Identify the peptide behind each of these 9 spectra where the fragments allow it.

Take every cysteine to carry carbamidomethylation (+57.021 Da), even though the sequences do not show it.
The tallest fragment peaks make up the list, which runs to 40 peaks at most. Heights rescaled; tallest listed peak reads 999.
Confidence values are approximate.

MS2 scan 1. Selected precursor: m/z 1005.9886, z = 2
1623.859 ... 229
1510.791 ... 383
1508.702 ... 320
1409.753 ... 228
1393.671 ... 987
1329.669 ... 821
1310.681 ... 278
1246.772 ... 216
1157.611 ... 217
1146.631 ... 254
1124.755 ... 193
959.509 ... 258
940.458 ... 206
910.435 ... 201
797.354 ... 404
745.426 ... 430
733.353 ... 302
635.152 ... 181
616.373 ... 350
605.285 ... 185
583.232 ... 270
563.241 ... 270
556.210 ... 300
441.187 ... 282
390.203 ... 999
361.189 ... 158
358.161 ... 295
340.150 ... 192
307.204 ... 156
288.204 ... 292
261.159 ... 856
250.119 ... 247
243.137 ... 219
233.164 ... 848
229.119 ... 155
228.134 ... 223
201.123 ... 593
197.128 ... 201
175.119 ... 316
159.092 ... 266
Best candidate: LFEIDPDGTILGLADMM(diox)K
Probability: 20%
Other possibilities: LFEIDPDGTILGLADM(diox)MK (20%); none of these (60%)
Positional isomers that this scan does not fully resolve.
Peak identities for the leading candidate:
233.164: a2
261.159: b2
340.150: internal EID-H2O
358.161: internal EID
390.203: b3
441.187: y3
556.210: y4
797.354: y7
910.435: y8
1393.671: y13
1508.702: y14

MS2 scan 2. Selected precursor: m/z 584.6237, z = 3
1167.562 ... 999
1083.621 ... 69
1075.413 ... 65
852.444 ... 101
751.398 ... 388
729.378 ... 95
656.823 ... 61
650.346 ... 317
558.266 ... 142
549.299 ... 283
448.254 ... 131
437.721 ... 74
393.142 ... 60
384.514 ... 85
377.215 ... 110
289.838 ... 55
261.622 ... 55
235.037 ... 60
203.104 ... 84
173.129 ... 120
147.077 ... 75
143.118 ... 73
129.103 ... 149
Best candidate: KEHYPGSTTTTTATTR
Probability: 90%
Precursor mass error: +0.4 ppm | Cleavage: one end was not made by the enzyme
Peak identities:
203.104: internal TT
377.215: y3
448.254: y4
549.299: y5
558.266: b4
650.346: y6
751.398: y7
852.444: y8

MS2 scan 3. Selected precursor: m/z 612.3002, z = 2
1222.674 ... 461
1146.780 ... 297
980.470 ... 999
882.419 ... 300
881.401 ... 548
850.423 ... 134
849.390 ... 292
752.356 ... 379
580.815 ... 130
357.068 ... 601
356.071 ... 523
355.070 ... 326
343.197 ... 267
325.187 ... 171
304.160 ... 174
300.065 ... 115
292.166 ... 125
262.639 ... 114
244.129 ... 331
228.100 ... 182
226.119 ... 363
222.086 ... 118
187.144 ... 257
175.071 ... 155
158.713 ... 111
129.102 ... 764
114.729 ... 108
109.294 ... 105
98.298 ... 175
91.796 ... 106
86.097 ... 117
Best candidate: DKVETEM(diox)IAR
Probability: 35%
Other possibilities: none of these (65%)
Peak identities:
86.097: Imm-L/I
226.119: b2-H2O
244.129: b2
325.187: b3-H2O
343.197: b3
752.356: y6
881.401: y7
980.470: y8

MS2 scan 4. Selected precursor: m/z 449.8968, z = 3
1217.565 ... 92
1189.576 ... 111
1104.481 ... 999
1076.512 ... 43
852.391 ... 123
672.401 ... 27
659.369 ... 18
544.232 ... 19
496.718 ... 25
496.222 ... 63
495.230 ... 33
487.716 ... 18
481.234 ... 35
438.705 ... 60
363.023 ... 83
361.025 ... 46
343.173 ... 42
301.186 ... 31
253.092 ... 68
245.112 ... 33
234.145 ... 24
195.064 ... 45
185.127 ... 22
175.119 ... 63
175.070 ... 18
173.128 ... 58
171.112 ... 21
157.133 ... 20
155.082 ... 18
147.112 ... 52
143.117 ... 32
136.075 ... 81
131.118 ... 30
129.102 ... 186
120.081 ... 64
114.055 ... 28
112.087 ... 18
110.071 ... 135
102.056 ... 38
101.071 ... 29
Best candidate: none found

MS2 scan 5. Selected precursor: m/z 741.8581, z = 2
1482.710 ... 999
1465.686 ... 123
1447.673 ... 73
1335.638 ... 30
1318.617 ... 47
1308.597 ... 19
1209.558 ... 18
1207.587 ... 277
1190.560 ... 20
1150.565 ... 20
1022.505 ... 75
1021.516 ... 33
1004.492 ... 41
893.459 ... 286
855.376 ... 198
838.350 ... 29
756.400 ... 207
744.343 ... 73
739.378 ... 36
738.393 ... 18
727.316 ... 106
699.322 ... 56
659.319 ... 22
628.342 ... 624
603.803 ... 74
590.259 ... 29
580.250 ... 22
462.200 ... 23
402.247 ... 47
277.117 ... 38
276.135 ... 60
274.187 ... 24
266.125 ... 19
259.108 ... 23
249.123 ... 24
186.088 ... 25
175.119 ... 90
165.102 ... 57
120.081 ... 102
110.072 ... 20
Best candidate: FQGQ(deam)QHQPEQVR
Probability: 90%
Other possibilities: FQGQQ(deam)HQPEQVR (10%)
Positional isomers that this scan does not fully resolve.
Precursor mass error: +0.3 ppm
Peak identities for the leading candidate:
110.072: Imm-H
120.081: Imm-F
175.119: y1
186.088: internal QG
259.108: b2-NH3
266.125: internal QH
274.187: y2
276.135: b2
402.247: y3
462.200: b4
590.259: b5
628.342: y5
659.319: y11-H2O(2+)
699.322: a6
727.316: b6
738.393: y6-H2O
739.378: y6-NH3
756.400: y6
838.350: b7-NH3
855.376: b7
893.459: y7
1004.492: y8-NH3
1021.516: y8
1150.565: y9
1190.560: y10-NH3
1207.587: y10
1308.597: b11
1318.617: y11-NH3
1335.638: y11
1482.710: parent

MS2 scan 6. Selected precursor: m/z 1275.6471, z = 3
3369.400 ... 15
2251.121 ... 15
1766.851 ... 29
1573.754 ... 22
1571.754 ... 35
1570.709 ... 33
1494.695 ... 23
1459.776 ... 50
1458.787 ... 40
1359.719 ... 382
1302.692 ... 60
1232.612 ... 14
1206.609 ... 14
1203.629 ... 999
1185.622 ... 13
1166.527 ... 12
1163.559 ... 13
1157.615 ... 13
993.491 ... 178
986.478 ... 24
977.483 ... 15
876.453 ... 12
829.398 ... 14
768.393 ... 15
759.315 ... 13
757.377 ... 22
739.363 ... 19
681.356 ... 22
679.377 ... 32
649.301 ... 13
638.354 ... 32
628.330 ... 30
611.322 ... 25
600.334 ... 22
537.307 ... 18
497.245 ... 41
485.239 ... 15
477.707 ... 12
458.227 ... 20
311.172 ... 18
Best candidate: AGSLEGLEFDFKEM(ox)PVGGAALDLVGVPLPEETFTAAK isolated at M+3
Probability: 90%
Peak identities:
311.172: b4-H2O
458.227: b5
497.245: y9(2+)
537.307: y5
600.334: a7
628.330: b7
638.354: y6
739.363: b8-H2O
757.377: b8
993.491: y9
1166.527: b11
1185.622: y11-H2O
1203.629: y11
1302.692: y12
1359.719: y13
1458.787: y14
1570.709: b14
1766.851: b16

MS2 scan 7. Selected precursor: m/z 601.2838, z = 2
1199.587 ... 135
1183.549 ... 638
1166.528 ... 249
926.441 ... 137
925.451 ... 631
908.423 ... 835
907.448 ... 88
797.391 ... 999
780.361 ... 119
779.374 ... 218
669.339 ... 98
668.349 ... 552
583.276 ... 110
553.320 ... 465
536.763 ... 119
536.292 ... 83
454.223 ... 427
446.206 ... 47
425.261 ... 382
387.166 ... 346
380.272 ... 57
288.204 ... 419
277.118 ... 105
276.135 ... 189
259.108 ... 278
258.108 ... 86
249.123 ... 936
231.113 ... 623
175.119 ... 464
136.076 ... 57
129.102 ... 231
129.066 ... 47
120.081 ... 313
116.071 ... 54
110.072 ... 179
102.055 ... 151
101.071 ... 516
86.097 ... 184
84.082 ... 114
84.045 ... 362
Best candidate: EFQQ(deam)DQHLR
Probability: 99%
Precursor mass error: +0.6 ppm | Protein: 2S seed storage protein 4 (AT2S4, P15460)
Peak identities:
84.045: Imm-E-H2O
86.097: Imm-L/I
101.071: Imm-Q
102.055: a1
110.072: Imm-H
120.081: Imm-F
175.119: y1
249.123: a2
258.108: internal QQ(deam)
259.108: b2-H2O
276.135: internal FQ
277.118: b2
288.204: y2
387.166: b3-H2O
425.261: y3
454.223: y7-H2O(2+)
536.292: y4-NH3
536.763: y8(2+)
553.320: y4
668.349: y5
779.374: y6-H2O
780.361: y6-NH3
797.391: y6
908.423: y7-NH3
925.451: y7

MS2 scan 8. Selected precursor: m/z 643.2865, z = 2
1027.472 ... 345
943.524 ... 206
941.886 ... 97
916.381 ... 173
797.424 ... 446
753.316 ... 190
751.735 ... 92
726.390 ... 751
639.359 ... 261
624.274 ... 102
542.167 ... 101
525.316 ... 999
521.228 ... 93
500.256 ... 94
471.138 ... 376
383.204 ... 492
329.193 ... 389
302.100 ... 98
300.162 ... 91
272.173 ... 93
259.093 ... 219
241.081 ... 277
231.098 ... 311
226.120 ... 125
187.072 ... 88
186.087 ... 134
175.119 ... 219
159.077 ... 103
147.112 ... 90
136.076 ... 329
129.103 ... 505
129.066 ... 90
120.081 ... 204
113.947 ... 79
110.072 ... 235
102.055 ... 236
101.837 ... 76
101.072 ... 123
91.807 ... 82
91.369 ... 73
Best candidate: EEDDASNPVGPR
Probability: 99%
Precursor mass error: +0.2 ppm | Protein: 2S seed storage protein 3 (AT2S3, P15459) | Cleavage: one end was not made by the enzyme
Peak identities:
102.055: a1
159.077: internal AS
175.119: y1
187.072: internal DA
231.098: a2
241.081: b2-H2O
259.093: b2
272.173: y2
302.100: internal DDA
329.193: y3
471.138: b4-H2O
525.316: y5
639.359: y6
726.390: y7
797.424: y8
1027.472: y10

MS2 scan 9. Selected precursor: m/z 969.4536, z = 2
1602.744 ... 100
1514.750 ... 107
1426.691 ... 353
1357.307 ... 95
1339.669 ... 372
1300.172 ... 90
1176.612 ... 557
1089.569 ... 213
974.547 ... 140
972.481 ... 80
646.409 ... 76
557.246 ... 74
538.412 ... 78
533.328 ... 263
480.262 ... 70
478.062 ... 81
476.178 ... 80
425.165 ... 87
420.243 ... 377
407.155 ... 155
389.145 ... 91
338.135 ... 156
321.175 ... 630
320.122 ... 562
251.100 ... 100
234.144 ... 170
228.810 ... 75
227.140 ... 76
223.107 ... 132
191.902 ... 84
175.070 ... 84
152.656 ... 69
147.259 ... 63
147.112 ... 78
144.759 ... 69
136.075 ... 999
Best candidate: SSYSSSYSN(deam)NVDLLVSSK
Probability: 95%
Precursor mass error: +1.3 ppm | Protein: Acetyl-coenzyme A carboxylase carboxyl transferase subunit beta, chloroplastic (accD, P56765)
Peak identities:
136.075: Imm-Y
147.112: y1
175.070: b2
223.107: internal SY-CO
234.144: y2
251.100: internal SY
320.122: b3-H2O
321.175: y3
338.135: b3
407.155: b4-H2O
420.243: y4
425.165: b4
533.328: y5
646.409: y6
974.547: y9
1089.569: y10
1176.612: y11
1339.669: y12
1426.691: y13

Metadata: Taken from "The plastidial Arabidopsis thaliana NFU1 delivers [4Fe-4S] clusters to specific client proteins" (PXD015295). In terms of species, the sample is from Arabidopsis thaliana. The protease here was trypsin. Acquisition instrument: Q Exactive. Charge deconvolution was applied to those fragments whose charge was readable.